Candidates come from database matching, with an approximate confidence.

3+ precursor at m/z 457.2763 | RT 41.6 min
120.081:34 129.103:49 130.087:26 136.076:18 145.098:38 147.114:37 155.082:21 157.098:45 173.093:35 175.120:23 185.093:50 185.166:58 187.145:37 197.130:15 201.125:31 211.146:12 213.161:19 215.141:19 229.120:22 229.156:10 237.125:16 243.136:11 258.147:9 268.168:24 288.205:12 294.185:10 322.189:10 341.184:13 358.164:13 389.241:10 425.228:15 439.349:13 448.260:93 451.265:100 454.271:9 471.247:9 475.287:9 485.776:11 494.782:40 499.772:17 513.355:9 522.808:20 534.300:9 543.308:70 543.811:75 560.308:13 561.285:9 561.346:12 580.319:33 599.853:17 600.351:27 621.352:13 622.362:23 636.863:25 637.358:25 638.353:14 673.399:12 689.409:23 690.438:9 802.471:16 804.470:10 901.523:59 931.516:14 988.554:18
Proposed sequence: KRPSDVQSALLR [0.50]; alternatively KLSTYIRLYGR [0.05]
More than one sequence is compatible with the scan.
Observed mass: 1368.807 Da
Peaks accounted for for the leading candidate:
175.120	y1
288.205	y2
451.265	y8++
485.776	y9-H2O++
494.782	y9++
534.300	y10-H2O++
543.308	y10++
543.811	y10++ isotope
901.523	y8
988.554	y9

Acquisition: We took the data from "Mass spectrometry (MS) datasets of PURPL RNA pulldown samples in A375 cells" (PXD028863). Biological source: Homo sapiens. The sample: strain: A375; material: cell lysate; treatment: RNA pulldown bait PURPL RNA; extract: RNA pulldown, in-gel trypsin digest. Enzymatic digestion was performed using trypsin. Data were collected with HCD fragmentation on Orbitrap Fusion.